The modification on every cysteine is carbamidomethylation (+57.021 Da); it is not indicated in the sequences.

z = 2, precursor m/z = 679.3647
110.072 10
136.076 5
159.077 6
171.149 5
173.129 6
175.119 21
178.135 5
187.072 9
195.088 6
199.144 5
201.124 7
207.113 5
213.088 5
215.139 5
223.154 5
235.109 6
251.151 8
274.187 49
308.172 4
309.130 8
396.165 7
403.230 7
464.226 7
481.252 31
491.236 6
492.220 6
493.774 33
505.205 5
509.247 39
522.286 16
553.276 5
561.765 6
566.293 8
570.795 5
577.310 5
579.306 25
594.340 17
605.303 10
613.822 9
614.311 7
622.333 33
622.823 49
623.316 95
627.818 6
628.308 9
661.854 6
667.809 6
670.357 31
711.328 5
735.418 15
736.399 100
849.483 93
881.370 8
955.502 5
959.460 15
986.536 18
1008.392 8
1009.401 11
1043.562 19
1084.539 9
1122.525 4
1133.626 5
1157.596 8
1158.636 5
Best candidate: LSNGHLLGYEVR 0.99
Modified residues: none; Calculated mass: 1356.7150 Da; Error: -0.1 ppm; Explained intensity: 83%; Backbone bonds with an ion: 11 of 11; Precursor neutral mass: 1356.715 Da; Order not fixed by the main ion series: none
Marked peaks: 110.072 is H immonium, 136.076 is Y immonium, 173.129 is a(2), 175.119 is y(1), 195.088 is internal GH, 201.124 is b(2), 223.154 is internal HL-CO, 251.151 is internal HL, 274.187 is y(2), 308.172 is internal GHL, 309.130 is internal NGH, 396.165 is internal SNGH, 403.230 is y(3), 481.252 is a(5), 491.236 is b(5)-H2O, 492.220 is b(5)-NH3, 493.774 is y(8)(2+), 509.247 is b(5), 522.286 is y(9)(2+), 566.293 is y(4), 570.795 is y(10)-NH3(2+), 579.306 is y(10)(2+), 594.340 is a(6), 605.303 is b(6)-NH3, 613.822 is y(11)-H2O(2+), 614.311 is y(11)-NH3(2+), 622.333 is b(6), 622.823 is y(11)(2+), 623.316 is y(5), 670.357 is precursor-H2O(2+), 735.418 is b(7), 736.399 is y(6), 849.483 is y(7), 955.502 is b(9), 986.536 is y(8), 1043.562 is y(9), 1084.539 is b(10), 1157.596 is y(10)

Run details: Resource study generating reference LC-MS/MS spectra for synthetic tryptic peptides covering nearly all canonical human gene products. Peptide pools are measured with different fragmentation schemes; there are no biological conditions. Sample conditions: run type: standard. Peptide fragmentation: HCD. No biological sample was used; the peptides were synthesised.